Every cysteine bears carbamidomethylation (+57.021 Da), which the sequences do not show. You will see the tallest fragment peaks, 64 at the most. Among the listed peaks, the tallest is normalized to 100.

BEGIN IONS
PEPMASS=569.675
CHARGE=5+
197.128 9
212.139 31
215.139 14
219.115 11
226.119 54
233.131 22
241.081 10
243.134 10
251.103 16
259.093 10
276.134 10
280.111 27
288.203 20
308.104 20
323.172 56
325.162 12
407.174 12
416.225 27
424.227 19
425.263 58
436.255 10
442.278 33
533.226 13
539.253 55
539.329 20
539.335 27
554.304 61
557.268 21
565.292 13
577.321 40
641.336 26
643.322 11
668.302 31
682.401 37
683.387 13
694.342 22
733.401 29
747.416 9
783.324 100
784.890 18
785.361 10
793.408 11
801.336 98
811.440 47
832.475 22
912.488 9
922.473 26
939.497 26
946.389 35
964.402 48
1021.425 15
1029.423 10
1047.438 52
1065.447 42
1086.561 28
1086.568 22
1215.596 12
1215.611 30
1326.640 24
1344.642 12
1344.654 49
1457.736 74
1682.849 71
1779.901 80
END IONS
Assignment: EGRVDEDYTPPQIEEFQEKEHLR (prob. 0.99)
Modifications: none
Theoretical neutral mass: 2843.3362 Da
Backbone bonds with an ion: 16 of 22
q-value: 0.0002
From protein: Eukaryotic translation initiation factor 3 subunit B (PRT1, A0A2J8DTU9)
Precursor neutral mass: 2843.339 Da
Order taken from the database: E1-D5, E6-D7, L22-R23
Fragment matches: int IE-CO = 215.139 | int PQ = 226.119 | int EE-H2O = 241.081 | int IE = 243.134 | int EE = 259.093 | int FQ = 276.134 | y2 = 288.203 | int PPQ = 323.172 | b3-H2O = 325.162 | b4-H2O = 424.227 | y3 = 425.263 | int PPQI = 436.255 | b9^2 = 533.226 | b5-H2O = 539.253 | y4 = 554.304 | b5 = 557.268 | b6-H2O = 668.302 | y5 = 682.401 | int PPQIEE = 694.342 | b7-H2O = 783.324 | y12-NH3^2 = 784.890 | y12^2 = 793.408 | b7 = 801.336 | y6 = 811.440 | y7-NH3 = 922.473 | y7 = 939.497 | b8-H2O = 946.389 | b8 = 964.402 | b9-H2O = 1047.438 | b9 = 1065.447 | y8 = 1086.568 | y9 = 1215.611 | y10-H2O = 1326.640 | y10 = 1344.654 | y11 = 1457.736 | y13 = 1682.849 | y14 = 1779.901

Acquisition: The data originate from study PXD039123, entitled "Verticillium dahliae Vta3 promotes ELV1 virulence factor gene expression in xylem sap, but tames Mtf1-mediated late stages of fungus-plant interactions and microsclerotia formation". The sample derives from Verticillium dahliae JR2. Experimental condition: strain: JR2; material: mycelium; medium: potato dextrose medium; time: 5 days growth; extract: GFP-Trap pull-down eluate. Enzyme: trypsin. The peptides were measured on Q Exactive HF. Processing: isotope clusters collapsed and converted to charge 1; other peaks left as measured.